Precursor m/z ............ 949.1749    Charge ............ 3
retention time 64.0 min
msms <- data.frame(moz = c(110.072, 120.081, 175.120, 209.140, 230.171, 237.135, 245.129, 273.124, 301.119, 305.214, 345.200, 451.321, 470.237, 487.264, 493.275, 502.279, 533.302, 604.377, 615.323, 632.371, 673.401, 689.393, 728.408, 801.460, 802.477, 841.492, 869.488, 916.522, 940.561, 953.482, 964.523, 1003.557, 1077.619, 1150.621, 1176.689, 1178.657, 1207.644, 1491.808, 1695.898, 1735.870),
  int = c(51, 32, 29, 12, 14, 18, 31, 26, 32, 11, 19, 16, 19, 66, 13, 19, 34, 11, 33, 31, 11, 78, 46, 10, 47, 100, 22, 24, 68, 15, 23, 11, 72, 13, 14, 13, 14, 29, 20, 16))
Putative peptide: (+304.21)-GGNVGINSFGFGGSNVHVILQPNTR
Posterior probability: 99%
Runners-up: n/a
Monoisotopic mass: 2844.4956 Da; Precursor mass error: +2.6 ppm; Explained intensity: 77%; Backbone bonds with an ion: 17 of 24; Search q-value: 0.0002; Taxon: Mus musculus; Neutral mass: 2844.503 Da; Stretches of unproven order: G1-N3, G12-N15, P22-T24
Fragment assignments:
110.072,imm H
120.081,imm F
175.120,y1
209.140,internal VH-28
237.135,internal VH
305.214,cleaved tag
470.237,y4-17
487.264,y4
533.302,b3
604.377,a4
615.323,y5
632.371,b4
689.393,b5
728.408,y6
802.477,b6
841.492,y7
916.522,b7
940.561,y8
953.482,b17^2
1003.557,b8
1077.619,y9
1150.621,b9
1176.689,y10
1207.644,b10
1491.808,y14
1695.898,y16

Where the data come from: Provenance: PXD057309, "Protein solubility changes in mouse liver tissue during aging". Source species: Mus musculus. Sample details: run type: fraction series; material: liver; fraction: 22. Enzyme: trypsin. Instrument used: Orbitrap Exploris 480. Fragmentation used: HCD.